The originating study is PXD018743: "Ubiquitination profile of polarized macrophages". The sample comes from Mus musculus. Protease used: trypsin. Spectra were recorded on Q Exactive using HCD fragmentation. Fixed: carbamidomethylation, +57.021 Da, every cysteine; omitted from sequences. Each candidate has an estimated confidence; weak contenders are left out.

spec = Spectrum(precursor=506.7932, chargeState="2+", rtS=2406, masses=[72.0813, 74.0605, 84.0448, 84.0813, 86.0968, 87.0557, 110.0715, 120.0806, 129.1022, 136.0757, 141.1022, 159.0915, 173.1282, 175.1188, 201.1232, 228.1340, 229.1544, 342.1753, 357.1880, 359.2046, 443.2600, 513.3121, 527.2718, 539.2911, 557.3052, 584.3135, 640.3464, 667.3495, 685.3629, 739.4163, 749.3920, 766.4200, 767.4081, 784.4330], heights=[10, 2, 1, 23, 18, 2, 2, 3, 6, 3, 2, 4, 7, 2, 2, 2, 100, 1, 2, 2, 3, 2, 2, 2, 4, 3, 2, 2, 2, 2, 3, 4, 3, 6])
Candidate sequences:
#1 INNK(+114.04)TVPL [99%]
Mods: a diglycine remnant of ubiquitin on K4 | Formula: C44H77N13O14 | Theoretical neutral mass: 1011.5713 Da | Mass error: +0.5 ppm | Matched intensity: 73% | Protein match: Large ribosomal subunit protein uL30-like 1 (Rpl7l1, Q9D8M4) | Precursor neutral mass: 1011.572 Da
Peak identities: 72.0813 [V immonium], 74.0605 [T immonium], 86.0968 [L/I immonium], 87.0557 [N immonium], 173.1282 [internal-TV-CO], 201.1232 [internal-TV], 228.1340 [b2], 229.1544 [y2], 342.1753 [b3], 357.1880 [internal-NK(+114.04)], 443.2600 [internal-K(+114.04)TV], 557.3052 [internal-NK(+114.04)TV], 584.3135 [b4], 667.3495 [b5-H2O], 685.3629 [b5], 766.4200 [b6-H2O], 767.4081 [b6-NH3], 784.4330 [b6]